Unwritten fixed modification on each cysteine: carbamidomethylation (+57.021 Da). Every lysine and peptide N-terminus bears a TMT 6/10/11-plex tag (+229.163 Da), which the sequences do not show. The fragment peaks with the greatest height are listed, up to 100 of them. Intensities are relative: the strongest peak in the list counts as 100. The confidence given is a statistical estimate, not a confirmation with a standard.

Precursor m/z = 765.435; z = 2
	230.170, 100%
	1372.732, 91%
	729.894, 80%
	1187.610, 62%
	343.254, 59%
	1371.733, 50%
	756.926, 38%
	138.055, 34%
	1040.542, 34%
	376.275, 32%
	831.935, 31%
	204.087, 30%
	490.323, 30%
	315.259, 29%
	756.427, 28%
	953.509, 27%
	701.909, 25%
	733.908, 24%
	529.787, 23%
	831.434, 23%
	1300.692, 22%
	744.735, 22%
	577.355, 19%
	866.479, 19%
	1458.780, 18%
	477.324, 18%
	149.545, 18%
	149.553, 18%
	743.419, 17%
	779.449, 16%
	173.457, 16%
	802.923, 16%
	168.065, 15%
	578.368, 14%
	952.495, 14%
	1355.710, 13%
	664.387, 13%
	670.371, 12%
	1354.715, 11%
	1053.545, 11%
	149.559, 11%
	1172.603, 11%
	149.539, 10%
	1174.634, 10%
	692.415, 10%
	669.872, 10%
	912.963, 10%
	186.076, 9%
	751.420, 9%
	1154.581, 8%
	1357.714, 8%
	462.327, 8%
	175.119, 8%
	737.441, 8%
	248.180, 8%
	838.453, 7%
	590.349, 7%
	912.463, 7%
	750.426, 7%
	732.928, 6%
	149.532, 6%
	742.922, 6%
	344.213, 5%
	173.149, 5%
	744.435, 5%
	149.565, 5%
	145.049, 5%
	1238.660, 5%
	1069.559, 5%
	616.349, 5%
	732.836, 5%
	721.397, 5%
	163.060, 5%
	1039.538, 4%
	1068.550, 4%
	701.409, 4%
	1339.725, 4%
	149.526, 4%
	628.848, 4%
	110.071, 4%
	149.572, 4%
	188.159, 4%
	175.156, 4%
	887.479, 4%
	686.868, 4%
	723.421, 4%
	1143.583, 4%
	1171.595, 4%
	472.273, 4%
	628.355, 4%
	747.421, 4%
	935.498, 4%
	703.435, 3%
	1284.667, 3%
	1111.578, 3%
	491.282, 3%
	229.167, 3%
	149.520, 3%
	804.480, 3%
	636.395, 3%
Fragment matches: 230.170 cleaved tag, 315.259 a1, 343.254 b1, 376.275 y1, 462.327 a2, 477.324 y2, 490.323 b2, 577.355 b3, 578.368 y3, 636.395 a4, 664.387 b4, 692.415 y4, 723.421 a5, 751.420 b5, 756.427 parent-18^2, 756.926 parent-17^2, 779.449 y5, 838.453 b6, 866.479 y6, 935.498 y7-18, 952.495 b7, 953.509 y7, 1040.542 y8, 1053.545 b8, 1154.581 b9, 1187.610 y9
Proposed sequence: LFSSSSNTTK
Estimated probability: 99%
Other contenders: nothing close
PTMs: only the fixed ones
Chemical formula: C61[13C]8H114N14[15N]2O22
Monoisotopic mass: 1528.8503 Da
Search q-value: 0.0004
Protein match: C-Jun-amino-terminal kinase-interacting protein 4 (SPAG9, O60271)
Location: 559-568
Precursor neutral mass: 1528.855 Da

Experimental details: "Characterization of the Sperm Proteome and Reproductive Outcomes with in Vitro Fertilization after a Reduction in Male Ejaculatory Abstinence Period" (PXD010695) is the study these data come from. Species: Homo sapiens. The sample: material: sperm from semen; clinical group: normal. Protein cleavage by trypsin. The spectra come from Orbitrap Fusion, and fragmentation was by HCD.